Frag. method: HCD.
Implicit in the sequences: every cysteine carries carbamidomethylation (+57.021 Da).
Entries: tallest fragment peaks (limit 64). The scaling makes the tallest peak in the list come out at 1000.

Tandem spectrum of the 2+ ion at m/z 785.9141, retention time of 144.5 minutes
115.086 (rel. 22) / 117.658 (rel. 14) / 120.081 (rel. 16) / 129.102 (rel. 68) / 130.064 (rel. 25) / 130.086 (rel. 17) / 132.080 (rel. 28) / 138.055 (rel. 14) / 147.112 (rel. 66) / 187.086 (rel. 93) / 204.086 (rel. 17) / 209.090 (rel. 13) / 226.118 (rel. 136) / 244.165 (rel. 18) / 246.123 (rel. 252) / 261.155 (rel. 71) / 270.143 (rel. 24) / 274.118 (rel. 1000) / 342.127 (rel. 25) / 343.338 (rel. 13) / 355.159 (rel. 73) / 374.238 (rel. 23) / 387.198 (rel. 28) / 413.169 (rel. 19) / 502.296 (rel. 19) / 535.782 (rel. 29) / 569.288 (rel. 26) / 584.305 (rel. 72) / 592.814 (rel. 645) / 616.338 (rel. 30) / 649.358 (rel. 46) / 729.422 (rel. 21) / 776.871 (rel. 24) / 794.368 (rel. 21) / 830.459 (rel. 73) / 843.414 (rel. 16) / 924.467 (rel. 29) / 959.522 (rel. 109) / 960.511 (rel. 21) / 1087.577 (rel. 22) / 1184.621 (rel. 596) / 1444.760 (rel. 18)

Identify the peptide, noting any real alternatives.
SWIPQETLNQINK, 0.99

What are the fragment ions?
y1-H2O = 129.10 | y1-NH3 = 130.09 | y1 = 147.11 | int(PQ) = 226.12 | a2 = 246.12 | y2 = 261.16 | b2 = 274.12 | int(PQE) = 355.16 | y3 = 374.24 | b3 = 387.20 | y4 = 502.30 | int(PQETL) = 569.29 | y10-NH3 2+ = 584.31 | y10 2+ = 592.81 | y5 = 616.34 | y11 2+ = 649.36 | y6 = 729.42 | y9 = 1087.58 | y10 = 1184.62

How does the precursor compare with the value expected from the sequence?
A theoretical m/z of 785.9148 puts the error at -0.9 ppm.

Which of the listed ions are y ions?
y1, y2, y3, y4, y5, y6, y9, y10 and y11.